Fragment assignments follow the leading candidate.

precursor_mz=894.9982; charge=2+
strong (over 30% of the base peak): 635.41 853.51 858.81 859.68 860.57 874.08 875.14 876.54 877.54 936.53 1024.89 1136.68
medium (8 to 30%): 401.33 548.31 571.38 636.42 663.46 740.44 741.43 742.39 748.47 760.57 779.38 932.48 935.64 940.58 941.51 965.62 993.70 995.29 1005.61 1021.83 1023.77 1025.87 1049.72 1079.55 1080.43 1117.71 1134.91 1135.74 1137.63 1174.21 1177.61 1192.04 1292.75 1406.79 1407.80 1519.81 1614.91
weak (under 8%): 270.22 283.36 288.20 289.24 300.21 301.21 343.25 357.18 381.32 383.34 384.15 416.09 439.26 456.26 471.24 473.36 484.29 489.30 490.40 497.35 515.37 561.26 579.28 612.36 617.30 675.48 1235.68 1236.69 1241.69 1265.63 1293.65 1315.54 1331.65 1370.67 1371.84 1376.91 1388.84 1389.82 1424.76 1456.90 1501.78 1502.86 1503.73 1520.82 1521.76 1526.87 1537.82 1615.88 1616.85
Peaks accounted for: y2 at 288.20, y3 at 401.33, b4 at 497.35, y4 at 548.31, b5 at 612.36, y5-H2O at 617.30, y5 at 635.41, y5 M+1 at 636.42, b6 at 740.44, y6 at 748.47, y13^2 at 760.57, b7 at 853.51, y8 at 936.53, b8 at 940.58, y9 at 1049.72, b10-H2O at 1136.68, y10 at 1177.61, b11 at 1241.69, y11 at 1292.75, y11 M+1 at 1293.65, b12-H2O at 1370.67, y12-NH3 at 1389.82, y12 at 1406.79, y12 M+1 at 1407.80, b13 at 1501.78, y13 at 1519.81, y13 M+1 at 1520.82, b14 at 1614.91
ID: [Carbamidomethyl]-VLINDQLSTISM[Oxidation]ILR (fair)

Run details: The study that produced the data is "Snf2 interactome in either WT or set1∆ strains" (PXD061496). This sample is of Saccharomyces cerevisiae origin. Recorded for this sample: material: Snf2-GFP affinity purification; extract: GFP nanobody pull-down, in-gel trypsin digest. The sample was digested using trypsin. The instrument in this experiment was Orbitrap Fusion. Low-resolution MS/MS; allow 0.5 m/z on fragment masses.